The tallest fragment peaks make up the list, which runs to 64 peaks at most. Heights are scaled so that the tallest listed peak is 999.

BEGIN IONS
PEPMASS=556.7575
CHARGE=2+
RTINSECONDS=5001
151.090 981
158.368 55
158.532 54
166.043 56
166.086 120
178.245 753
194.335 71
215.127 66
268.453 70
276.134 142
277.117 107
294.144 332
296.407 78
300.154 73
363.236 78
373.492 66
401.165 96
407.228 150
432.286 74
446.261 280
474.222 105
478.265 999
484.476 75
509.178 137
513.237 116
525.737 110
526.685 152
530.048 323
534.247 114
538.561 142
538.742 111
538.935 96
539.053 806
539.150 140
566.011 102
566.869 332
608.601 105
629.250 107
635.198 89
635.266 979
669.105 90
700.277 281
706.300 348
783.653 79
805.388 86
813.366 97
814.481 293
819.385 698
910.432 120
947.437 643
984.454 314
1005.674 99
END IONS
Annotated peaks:
m/z 166.086: y1
m/z 294.144: y2
m/z 407.228: y3
m/z 910.432: y7
m/z 706.300: b6
m/z 819.385: b7
m/z 947.437: b8
m/z 277.117: y2-NH3
m/z 276.134: a3
Best candidate: MATSEWIQF [0.95]
PTMs: none
Formula: C51H73N11O15S
Calculated monoisotopic mass: 1111.5008 Da
Precursor error: -0.3 ppm
Intensity explained: 22%
Cleavages seen: 4 of 8
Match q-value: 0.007
Protein match: Uncharacterized protein C19orf47 (C19orf47, Q8N9M1)
Location: 43-51
Taxon: Homo sapiens
Order taken from the database: M1-A2, T3-W6

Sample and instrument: The analysed material came from Homo sapiens. Experimental condition: material: CD34-enriched hematopoietic progenitor cells from mobilized blood; clinical group: benign (no hematological malignancy); extract: HLA class I peptides (W6/32 immunoaffinity); method: nano-LC-MS/MS, Orbitrap Fusion Lumos, CID, positive. The peptides were not produced by a protease digestion step. The peptide ions were fragmented by CID.